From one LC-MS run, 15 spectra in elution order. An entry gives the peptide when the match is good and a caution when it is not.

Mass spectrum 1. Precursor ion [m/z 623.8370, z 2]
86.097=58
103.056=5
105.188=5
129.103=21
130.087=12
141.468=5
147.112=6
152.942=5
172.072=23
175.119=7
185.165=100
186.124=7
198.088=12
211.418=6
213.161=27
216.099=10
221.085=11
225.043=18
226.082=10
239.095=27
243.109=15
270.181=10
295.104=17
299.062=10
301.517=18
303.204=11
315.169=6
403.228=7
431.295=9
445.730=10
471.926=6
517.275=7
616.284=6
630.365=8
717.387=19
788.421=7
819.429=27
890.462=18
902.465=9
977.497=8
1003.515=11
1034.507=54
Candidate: VIGSAGSDEK[+57.0215]VK (0.50) / none of these (0.50)
Ion assignments: imm L/I at 86.097, y1-H2O at 129.103, y1-NH3 at 130.087, y1 at 147.112, a2 at 185.165, internal GSA-H2O at 198.088, b2 at 213.161, internal GSA at 216.099, b3 at 270.181, internal EK[+57.0215] at 315.169, y3 at 431.295, y8^2 at 445.730, y7 at 819.429, y8 at 890.462, y9 at 977.497, y10 at 1034.507

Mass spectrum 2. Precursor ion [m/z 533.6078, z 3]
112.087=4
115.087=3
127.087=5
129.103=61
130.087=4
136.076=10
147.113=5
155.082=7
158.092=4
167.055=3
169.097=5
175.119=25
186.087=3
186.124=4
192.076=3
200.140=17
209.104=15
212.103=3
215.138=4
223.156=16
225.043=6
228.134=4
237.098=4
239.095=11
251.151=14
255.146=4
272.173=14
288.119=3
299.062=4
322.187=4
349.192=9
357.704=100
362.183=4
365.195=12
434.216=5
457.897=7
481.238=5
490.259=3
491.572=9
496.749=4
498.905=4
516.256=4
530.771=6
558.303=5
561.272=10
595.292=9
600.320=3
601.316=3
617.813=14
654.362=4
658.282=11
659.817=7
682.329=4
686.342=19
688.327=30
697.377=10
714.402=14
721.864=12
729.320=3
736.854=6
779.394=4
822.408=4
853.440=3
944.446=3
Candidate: [+57.0215]-VAHIEYDPNRTAR (0.80) / none of these (0.20)
Ion assignments: imm R-NH3 at 112.087, a1 at 129.103, imm Y at 136.076, y1-NH3 at 158.092, y1 at 175.119, a2 at 200.140, internal AH at 209.104, internal PN at 212.103, internal HI-CO at 223.156, b2 at 228.134, internal HI at 251.151, internal AHI at 322.187, y6-NH3^2 at 349.192, y6^2 at 357.704, b3 at 365.195, y11^3 at 457.897, y8^2 at 496.749, y9^2 at 561.272, y5-NH3 at 600.320, y10^2 at 617.813, y11^2 at 686.342, y6-NH3 at 697.377, y6 at 714.402, y12^2 at 721.864

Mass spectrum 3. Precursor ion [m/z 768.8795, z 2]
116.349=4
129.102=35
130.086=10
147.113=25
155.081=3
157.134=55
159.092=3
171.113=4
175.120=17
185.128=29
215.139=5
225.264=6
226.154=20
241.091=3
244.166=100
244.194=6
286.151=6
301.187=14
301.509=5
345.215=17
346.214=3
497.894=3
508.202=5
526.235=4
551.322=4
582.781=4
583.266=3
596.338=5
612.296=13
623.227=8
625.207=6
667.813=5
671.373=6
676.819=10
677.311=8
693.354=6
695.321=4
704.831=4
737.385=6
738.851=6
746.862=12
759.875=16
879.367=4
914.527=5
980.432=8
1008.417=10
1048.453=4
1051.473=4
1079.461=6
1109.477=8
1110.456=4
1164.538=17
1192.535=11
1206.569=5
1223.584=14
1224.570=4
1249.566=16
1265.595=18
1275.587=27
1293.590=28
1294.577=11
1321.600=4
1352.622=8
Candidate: ALEGDDAKGEAITPK plus a sodium ion in place of a proton (+21.982 Da), site not determined (0.90)
Ion assignments: y1-H2O at 129.102, y1-NH3 at 130.086, y1 at 147.113, a2 at 157.134, b2 at 185.128, internal IT at 215.139, y2-H2O at 226.154, y2 at 244.166, y3 at 345.215, b5 at 508.202, y12^2 at 612.296, b6 at 623.227, y13-H2O^2 at 667.813, y13^2 at 676.819, precursor-H2O^2 at 759.875, b9 at 879.367, y9 at 914.527, a10 at 980.432, b10 at 1008.417, b11 at 1079.461, b12 at 1192.535, y12-NH3 at 1206.569, y12 at 1223.584, a13 at 1265.595, b13-H2O at 1275.587, b13 at 1293.590, y13 at 1352.622

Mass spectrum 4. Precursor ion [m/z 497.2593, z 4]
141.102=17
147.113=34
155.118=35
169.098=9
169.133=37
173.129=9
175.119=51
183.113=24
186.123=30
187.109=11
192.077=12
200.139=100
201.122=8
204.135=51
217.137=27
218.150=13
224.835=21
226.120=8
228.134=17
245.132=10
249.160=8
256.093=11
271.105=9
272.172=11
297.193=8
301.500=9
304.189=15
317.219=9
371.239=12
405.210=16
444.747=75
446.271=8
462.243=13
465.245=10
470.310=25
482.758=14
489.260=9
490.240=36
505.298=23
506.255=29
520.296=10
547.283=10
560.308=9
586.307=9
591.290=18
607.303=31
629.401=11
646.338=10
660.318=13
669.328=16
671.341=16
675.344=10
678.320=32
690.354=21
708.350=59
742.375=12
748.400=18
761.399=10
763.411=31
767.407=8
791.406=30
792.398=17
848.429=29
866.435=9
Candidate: NIGIMAH[+57.0215]IDAGKTTTTER (0.10) / NIGIM[+57.0215]AHIDAGKTTTTER (0.10) / [+57.0215]-NIGIMAHIDAGKTTTTER (0.10) / none of these (0.70)
Ion assignments under the best match: y1 at 175.119, a2 at 200.139, b2 at 228.134, y3 at 405.210, y9^2 at 482.758, y4 at 506.255, b10^2 at 547.283, y5 at 607.303, b13^2 at 690.354, y6 at 708.350, b15^2 at 791.406

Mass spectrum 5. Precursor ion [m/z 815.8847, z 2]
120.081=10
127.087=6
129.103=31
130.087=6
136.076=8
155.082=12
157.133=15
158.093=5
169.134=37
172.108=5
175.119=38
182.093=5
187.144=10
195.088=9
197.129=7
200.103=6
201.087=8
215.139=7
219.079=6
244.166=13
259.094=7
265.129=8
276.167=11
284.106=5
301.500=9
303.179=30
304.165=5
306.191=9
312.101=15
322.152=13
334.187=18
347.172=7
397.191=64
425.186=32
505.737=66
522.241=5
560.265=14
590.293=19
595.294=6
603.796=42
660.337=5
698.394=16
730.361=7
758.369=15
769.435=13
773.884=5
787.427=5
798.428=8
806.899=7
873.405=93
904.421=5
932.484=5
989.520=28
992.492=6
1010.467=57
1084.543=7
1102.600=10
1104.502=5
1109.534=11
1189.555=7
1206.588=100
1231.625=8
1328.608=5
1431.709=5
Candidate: C[+39.9949]PAIPVHGPEGTEQR (0.70) / none of these (0.30)
Ion assignments: internal GP-CO at 127.087, internal GP at 155.082, y1-NH3 at 158.093, internal PV-CO at 169.134, y1 at 175.119, internal HG at 195.088, internal PV at 197.129, a3 at 284.106, y2 at 303.179, b3 at 312.101, internal PVH at 334.187, a4 at 397.191, b4 at 425.186, y9^2 at 505.737, b5 at 522.241, y5 at 590.293, y11-NH3^2 at 595.294, y11^2 at 603.796, y12^2 at 660.337, b7 at 758.369, y8 at 873.405, y9 at 1010.467, y10 at 1109.534, y11-NH3 at 1189.555, y11 at 1206.588, b13 at 1328.608

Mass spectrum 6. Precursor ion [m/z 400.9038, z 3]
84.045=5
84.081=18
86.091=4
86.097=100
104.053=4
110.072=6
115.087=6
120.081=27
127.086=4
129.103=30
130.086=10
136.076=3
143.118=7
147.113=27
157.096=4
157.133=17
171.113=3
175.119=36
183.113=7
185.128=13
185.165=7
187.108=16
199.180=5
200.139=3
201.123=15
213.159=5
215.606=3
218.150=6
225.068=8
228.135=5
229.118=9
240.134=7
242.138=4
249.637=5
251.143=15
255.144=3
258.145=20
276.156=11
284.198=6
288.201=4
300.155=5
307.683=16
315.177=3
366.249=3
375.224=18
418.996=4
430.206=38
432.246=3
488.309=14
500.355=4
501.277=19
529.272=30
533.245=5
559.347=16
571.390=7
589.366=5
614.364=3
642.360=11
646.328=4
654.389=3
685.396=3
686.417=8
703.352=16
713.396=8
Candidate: SARDVLAIVEK (0.99)
Explained intensity: 63%
Bonds covered: 8 of 10
Cleavage: one end was not made by the enzyme
Order not fixed by the main ion series: S1-R3
Ion assignments: imm E-H2O at 84.045, imm K-NH3 at 84.081, imm L/I at 86.097, y1-H2O at 129.103, y1-NH3 at 130.086, y1 at 147.113, internal LA-CO at 157.133, internal LA at 185.128, internal VL-CO at 185.165, internal VE-CO at 201.123, internal VL at 213.159, b4^2 at 215.606, internal VE at 229.118, y2-H2O at 258.145, y2 at 276.156, internal VLA at 284.198, b3 at 315.177, y3 at 375.224, b4 at 430.206, y4 at 488.309, a5 at 501.277, b5 at 529.272, y5 at 559.347, a6 at 614.364, b6 at 642.360, a7 at 685.396, b7 at 713.396

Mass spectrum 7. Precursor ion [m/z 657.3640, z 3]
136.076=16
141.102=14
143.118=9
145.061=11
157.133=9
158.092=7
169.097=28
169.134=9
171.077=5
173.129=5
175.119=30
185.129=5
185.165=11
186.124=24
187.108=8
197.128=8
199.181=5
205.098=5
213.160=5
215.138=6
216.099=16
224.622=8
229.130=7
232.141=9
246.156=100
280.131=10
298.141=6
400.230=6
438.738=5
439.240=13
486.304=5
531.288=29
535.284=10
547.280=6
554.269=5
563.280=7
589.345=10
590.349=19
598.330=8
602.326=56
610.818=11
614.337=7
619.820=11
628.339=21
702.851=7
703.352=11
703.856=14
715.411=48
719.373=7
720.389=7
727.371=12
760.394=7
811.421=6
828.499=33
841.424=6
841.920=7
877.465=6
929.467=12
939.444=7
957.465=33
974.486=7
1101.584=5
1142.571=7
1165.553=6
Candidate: ALGRAEETEK[+57.0215]LIAGIDAR (0.90)
Explained intensity: 53%
Bonds covered: 10 of 17
Order not fixed by the main ion series: A1-L2, G3-E6, T8-E9, G14-D16
Ion assignments: a2 at 157.133, y1-NH3 at 158.092, y1 at 175.119, b2 at 185.129, y2-NH3 at 229.130, y2 at 246.156, y5 at 531.288, b10-NH3^2 at 563.280, b6 at 598.330, y6 at 602.326, b11-NH3^2 at 619.820, b11^2 at 628.339, y7 at 715.411, b13^2 at 720.389, b7 at 727.371, y8 at 828.499, a9 at 929.467, b9-H2O at 939.444, b9 at 957.465, b10 at 1142.571

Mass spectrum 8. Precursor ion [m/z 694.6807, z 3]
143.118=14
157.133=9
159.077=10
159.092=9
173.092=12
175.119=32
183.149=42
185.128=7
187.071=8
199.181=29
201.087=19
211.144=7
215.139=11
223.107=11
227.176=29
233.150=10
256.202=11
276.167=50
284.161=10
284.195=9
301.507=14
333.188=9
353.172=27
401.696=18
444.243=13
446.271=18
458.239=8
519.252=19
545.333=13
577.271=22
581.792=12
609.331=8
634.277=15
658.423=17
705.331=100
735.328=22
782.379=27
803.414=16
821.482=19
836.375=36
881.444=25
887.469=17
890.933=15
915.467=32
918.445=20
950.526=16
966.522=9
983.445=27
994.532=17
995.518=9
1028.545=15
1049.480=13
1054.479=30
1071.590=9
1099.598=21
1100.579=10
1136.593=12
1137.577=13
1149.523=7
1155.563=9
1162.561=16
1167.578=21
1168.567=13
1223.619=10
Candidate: [+57.0215]-YRAEQPILAFTTDQDTR (0.60) / YRAE[+57.0215]QPILAFTTDQDTR (0.05) / none of these (0.35)
Ion assignments under the best match: internal LA-CO at 157.133, internal AE-CO at 173.092, y1 at 175.119, internal PI-CO at 183.149, internal LA at 185.128, internal IL-CO at 199.181, internal AE at 201.087, internal PI at 211.144, internal IL at 227.176, y2 at 276.167, b5^2 at 353.172, b6^2 at 401.696, b7^2 at 458.239, y4 at 519.252, b4 at 577.271, y5 at 634.277, b5 at 705.331, y6 at 735.328, y7 at 836.375, a7 at 887.469, b7 at 915.467, y8 at 983.445, b8 at 1028.545, y9 at 1054.479, a9 at 1071.590, b9 at 1099.598, y10 at 1167.578

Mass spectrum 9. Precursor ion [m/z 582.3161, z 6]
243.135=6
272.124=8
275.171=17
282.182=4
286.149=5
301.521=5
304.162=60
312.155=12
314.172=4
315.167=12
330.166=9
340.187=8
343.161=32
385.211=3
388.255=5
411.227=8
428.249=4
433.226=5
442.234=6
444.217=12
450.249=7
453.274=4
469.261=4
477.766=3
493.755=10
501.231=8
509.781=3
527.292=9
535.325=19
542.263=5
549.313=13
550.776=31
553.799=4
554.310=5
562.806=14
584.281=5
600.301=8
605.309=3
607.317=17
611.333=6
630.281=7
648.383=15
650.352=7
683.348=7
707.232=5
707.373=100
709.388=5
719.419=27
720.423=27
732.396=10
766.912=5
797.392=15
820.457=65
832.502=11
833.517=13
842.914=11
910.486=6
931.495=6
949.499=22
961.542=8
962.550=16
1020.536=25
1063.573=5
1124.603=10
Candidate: GSKGTLTHTVAAPIEIVKGEEGVLNVTRPNDER via the M+1 peak (0.90)
Explained intensity: 31%
Bonds covered: 12 of 32
Order not fixed by the main ion series: G1-T9, V10-A11, I14-E15, I16-K18, G19-V23, T27-R28, P29-D31, E32-R33
Ion assignments: internal API at 282.182, y2-H2O at 286.149, y2 at 304.162, b7-H2O^2 at 314.172, internal KGE at 315.167, internal PIE at 340.187, internal APIE at 411.227, internal LNVT at 428.249, b9-H2O^2 at 433.226, b9^2 at 442.234, y7^2 at 444.217, y8^2 at 493.755, b11^2 at 527.292, y9-NH3^2 at 542.263, y9^2 at 550.776, b12-H2O^2 at 553.799, b12^2 at 562.806, y10^2 at 607.317, b13^2 at 611.333, y5 at 630.281, b15^2 at 732.396, y15^2 at 842.914, b12 at 1124.603

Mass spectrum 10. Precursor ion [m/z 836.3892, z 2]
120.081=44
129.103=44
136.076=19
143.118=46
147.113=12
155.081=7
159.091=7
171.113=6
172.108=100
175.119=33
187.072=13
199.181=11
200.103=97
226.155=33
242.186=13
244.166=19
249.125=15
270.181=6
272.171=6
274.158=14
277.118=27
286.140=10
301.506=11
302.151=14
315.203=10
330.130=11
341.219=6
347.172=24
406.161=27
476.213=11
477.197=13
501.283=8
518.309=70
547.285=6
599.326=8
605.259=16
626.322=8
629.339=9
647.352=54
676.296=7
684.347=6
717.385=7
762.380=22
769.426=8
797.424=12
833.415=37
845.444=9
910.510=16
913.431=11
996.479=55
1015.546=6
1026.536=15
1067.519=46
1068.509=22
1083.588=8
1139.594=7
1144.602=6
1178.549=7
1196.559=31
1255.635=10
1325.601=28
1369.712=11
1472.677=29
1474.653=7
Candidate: [+57.0215]-AAFEEAYADEPFVR (0.70) / none of these (0.30)
Ion assignments: imm F at 120.081, imm Y at 136.076, a2 at 172.108, y1 at 175.119, internal AD at 187.072, b2 at 200.103, internal FE-CO at 249.125, internal FE at 277.118, internal EEA at 330.130, b3 at 347.172, internal FEE at 406.161, b4 at 476.213, internal AFEE at 477.197, y4-NH3 at 501.283, y4 at 518.309, b5 at 605.259, y5-H2O at 629.339, y5 at 647.352, b6 at 676.296, y6 at 762.380, y7 at 833.415, y8 at 996.479, y9 at 1067.519, y10-H2O at 1178.549, y10 at 1196.559, y11 at 1325.601, y12 at 1472.677

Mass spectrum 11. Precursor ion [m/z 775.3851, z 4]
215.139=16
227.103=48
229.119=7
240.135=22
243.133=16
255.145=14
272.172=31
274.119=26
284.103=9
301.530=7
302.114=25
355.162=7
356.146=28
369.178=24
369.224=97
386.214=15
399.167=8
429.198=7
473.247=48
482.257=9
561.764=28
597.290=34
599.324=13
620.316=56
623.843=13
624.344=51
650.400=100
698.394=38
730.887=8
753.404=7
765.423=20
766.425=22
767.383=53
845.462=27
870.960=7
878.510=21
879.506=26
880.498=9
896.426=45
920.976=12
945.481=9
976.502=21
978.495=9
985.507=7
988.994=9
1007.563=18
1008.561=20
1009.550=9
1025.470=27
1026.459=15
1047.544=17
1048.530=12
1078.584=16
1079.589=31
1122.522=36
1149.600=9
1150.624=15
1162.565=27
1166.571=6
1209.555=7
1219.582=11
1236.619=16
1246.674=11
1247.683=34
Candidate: SAANRVVFMADGKIVEEASPEEFFSNPR via the M+1 peak (0.99)
Explained intensity: 39%
Bonds covered: 17 of 27
Order not fixed by the main ion series: S1-V6, K13-I14, V15-A18, P27-R28
Ion assignments: y2-NH3 at 255.145, y2 at 272.172, internal PEE at 356.146, y3 at 386.214, internal VEEA at 429.198, y4 at 473.247, y9^2 at 561.764, b6 at 599.324, y5 at 620.316, b7 at 698.394, b14^2 at 730.887, y6 at 767.383, b8 at 845.462, y7 at 896.426, b9 at 976.502, y8 at 1025.470, b10 at 1047.544, y9 at 1122.522, b11 at 1162.565, y10 at 1209.555, b12 at 1219.582

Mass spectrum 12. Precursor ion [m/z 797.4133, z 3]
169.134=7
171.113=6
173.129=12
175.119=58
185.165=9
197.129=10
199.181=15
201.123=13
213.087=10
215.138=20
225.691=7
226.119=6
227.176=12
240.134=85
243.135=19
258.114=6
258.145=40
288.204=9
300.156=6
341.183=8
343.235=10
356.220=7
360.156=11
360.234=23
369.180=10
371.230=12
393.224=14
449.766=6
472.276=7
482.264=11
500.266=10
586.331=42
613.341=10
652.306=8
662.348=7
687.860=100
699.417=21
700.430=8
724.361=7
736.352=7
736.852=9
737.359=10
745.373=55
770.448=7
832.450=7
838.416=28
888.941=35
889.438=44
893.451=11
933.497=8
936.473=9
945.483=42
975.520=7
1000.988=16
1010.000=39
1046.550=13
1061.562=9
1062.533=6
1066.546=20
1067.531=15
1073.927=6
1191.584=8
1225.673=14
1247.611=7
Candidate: GSLLELTWN[+0.9840]GRDAFELPEGKR via the M+1 peak (0.90)
Explained intensity: 78%
Bonds covered: 13 of 20
Order not fixed by the main ion series: G1-L3, G10-D12, F14-E15, P17-E18, G19-K20
Ion assignments: internal SL-CO at 173.129, y1 at 175.119, internal LT-H2O at 197.129, internal LL-CO at 199.181, internal SL at 201.123, internal LT at 215.138, internal LL at 227.176, b3-H2O at 240.134, internal LE at 243.135, b3 at 258.145, a4 at 343.235, internal LLE at 356.220, y3 at 360.234, b4 at 371.230, a5 at 472.276, b5-H2O at 482.264, b5 at 500.266, y5 at 586.331, y12^2 at 687.860, y6 at 699.417, y13-NH3^2 at 736.852, y13-NH3^2 isotope at 737.359, y13^2 at 745.373, y14^2 at 838.416, y15^2 at 888.941, y15^2 isotope at 889.438, b16-H2O^2 at 893.451, y16-H2O^2 at 936.473, y16^2 at 945.483, y8 at 975.520, y17-H2O^2 at 1000.988, y17^2 at 1010.000, y9 at 1046.550, y18^2 at 1066.546

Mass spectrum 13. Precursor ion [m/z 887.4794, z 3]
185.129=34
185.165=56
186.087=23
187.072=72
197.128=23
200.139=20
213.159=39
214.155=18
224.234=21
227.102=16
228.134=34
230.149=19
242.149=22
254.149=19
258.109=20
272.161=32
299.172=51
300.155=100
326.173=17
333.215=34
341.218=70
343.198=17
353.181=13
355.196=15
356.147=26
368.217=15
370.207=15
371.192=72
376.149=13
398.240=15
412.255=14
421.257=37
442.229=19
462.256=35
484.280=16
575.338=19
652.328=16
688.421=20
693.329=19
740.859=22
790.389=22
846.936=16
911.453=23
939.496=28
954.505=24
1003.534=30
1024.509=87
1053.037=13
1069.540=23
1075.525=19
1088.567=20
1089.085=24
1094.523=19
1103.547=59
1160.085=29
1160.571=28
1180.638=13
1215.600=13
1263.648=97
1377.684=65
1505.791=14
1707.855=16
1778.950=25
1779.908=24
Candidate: GEIALANIVATTKNPYDAELIESVK via the M+1 peak (0.98)
Explained intensity: 46%
Bonds covered: 15 of 24
Order not fixed by the main ion series: G1-E2, A6-I8, P15-Y16, D17-E19, S23-K25
Ion assignments: b2 at 187.072, a3 at 272.161, internal LAN at 299.172, b3 at 300.155, y3 at 333.215, a4 at 343.198, b4-H2O at 353.181, internal ALAN at 370.207, b4 at 371.192, internal PYD at 376.149, internal ANIV at 398.240, internal LANI at 412.255, y4 at 462.256, b5 at 484.280, y5 at 575.338, b7-NH3 at 652.328, y6 at 688.421, y17^2 at 939.496, y9 at 1003.534, y20^2 at 1088.567, y22^2 at 1180.638, y11 at 1263.648, y12 at 1377.684, y13 at 1505.791, y15 at 1707.855, y16 at 1778.950

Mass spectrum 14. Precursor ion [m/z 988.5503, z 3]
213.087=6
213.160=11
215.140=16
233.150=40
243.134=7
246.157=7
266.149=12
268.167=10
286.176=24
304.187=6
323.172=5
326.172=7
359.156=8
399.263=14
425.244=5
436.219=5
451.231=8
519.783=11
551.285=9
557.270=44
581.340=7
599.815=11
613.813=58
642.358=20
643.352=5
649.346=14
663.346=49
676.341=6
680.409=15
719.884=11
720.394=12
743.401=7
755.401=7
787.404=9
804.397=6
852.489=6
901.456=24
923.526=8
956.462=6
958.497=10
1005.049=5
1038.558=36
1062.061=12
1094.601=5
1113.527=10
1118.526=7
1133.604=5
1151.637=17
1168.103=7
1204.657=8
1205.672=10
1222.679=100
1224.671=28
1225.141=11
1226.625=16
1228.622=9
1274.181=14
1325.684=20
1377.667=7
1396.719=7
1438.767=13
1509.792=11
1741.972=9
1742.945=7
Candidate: KQGPGLVTAADIAPPAGVEVHNPDLVLATL (0.90)
Explained intensity: 46%
Bonds covered: 13 of 29
Cleavage: one end was not made by the enzyme
Order not fixed by the main ion series: K1-L6, T8-A9, P14-H21, P23-D24, L25-V26, T29-L30
Ion assignments: internal PD at 213.087, internal LV at 213.160, y2-H2O at 215.140, y2 at 233.150, internal APP at 266.149, internal PGL at 268.167, y3-H2O at 286.176, y3 at 304.187, internal PPAG at 323.172, internal PDL at 326.172, internal TAAD at 359.156, y4-H2O at 399.263, b5-NH3 at 451.231, b11^2 at 519.783, internal PPAGVE at 551.285, b6 at 581.340, b7 at 680.409, b9 at 852.489, b10 at 923.526, b21^2 at 1005.049, b11 at 1038.558, b22^2 at 1062.061, y23-H2O^2 at 1133.604, b12 at 1151.637, b24^2 at 1168.103, b13-H2O at 1204.657, b13 at 1222.679, b26^2 at 1274.181

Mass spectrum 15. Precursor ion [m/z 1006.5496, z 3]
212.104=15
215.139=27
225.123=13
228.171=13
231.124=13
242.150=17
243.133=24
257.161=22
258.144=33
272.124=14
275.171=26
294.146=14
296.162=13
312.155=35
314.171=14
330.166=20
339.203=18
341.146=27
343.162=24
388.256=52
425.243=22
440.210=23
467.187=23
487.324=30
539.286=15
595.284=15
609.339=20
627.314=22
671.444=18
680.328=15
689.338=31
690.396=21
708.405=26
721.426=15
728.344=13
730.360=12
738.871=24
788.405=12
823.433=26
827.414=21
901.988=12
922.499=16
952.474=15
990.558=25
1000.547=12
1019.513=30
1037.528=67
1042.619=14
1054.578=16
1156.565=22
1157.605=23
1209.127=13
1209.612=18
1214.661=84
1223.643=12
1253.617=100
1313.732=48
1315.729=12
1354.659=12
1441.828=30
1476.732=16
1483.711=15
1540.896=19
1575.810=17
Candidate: ELSIKHDVDPNEVVKVGDEIEALVLQK via the M+1 peak (0.99)
Explained intensity: 71%
Bonds covered: 17 of 26
Order not fixed by the main ion series: E1-L2, I4-K5, P10-E12, G17-D18, E19-E21, A22-L23, Q26-K27
Ion assignments: internal PN at 212.104, a2 at 215.139, b2-H2O at 225.123, internal VK at 228.171, internal LQ at 242.150, b2 at 243.133, y2-H2O at 257.161, y2-NH3 at 258.144, internal VGD at 272.124, y2 at 275.171, internal IEA-H2O at 296.162, b3-H2O at 312.155, internal IEA at 314.171, b3 at 330.166, internal PNE at 341.146, internal NEV at 343.162, y3 at 388.256, b4-H2O at 425.243, internal HDVD at 467.187, y4 at 487.324, internal PNEVV at 539.286, y6 at 671.444, b12-H2O^2 at 680.328, b12^2 at 689.338, b6-H2O at 690.396, b6 at 708.405, b13-NH3^2 at 730.360, b13^2 at 738.871, b14^2 at 788.405, b7 at 823.433, b16^2 at 901.988, b8 at 922.499, y18^2 at 990.558, b9-H2O at 1019.513, b9 at 1037.528, y9 at 1042.619, y11 at 1214.661, y22^2 at 1223.643, y12 at 1313.732, y13 at 1441.828, b13 at 1476.732, y14 at 1540.896, b14 at 1575.810

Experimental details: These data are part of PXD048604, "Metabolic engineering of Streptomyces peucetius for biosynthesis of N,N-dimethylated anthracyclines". Taxon: Streptomyces peucetius subsp. caesius. Digestion enzyme: trypsin. Instrument: Q Exactive HF, HCD.